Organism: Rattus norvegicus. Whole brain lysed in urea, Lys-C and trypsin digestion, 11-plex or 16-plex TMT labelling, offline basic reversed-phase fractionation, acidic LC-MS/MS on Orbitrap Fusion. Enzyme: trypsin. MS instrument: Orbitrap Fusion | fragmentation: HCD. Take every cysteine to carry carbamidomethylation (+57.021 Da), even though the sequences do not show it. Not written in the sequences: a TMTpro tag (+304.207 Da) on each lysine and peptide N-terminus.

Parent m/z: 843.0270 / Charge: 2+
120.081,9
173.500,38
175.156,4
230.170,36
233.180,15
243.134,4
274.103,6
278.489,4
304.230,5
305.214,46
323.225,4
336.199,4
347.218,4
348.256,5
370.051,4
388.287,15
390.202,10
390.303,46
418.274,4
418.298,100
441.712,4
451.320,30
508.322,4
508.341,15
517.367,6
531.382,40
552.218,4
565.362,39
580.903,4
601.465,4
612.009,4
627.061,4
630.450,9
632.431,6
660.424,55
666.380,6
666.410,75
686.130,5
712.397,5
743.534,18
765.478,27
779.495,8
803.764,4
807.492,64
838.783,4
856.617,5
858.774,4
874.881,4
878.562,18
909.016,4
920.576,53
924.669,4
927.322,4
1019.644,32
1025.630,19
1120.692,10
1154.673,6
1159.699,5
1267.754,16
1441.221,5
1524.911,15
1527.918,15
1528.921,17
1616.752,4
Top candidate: ILEFLVTGGK (confidence 99%)
Formula: C67[13C]14H135N13[15N]4O20
Calculated monoisotopic mass: 1684.0420 Da
Matched intensity: 70%
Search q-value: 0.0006
Observed mass: 1684.039 Da
Fragment assignments: 120.081 = imm(F), 243.134 = internal-LE, 305.214 = whole tag, 390.202 = internal-LEF, 390.303 = a1, 418.298 = b1, 451.320 = y1, 508.341 = y2, 531.382 = b2, 565.362 = y3, 632.431 = a3, 660.424 = b3, 666.410 = y4, 765.478 = y5, 779.495 = a4, 807.492 = b4, 878.562 = y6, 920.576 = b5, 1019.644 = b6, 1025.630 = y7, 1120.692 = b7, 1154.673 = y8, 1159.699 = b8-18, 1267.754 = y9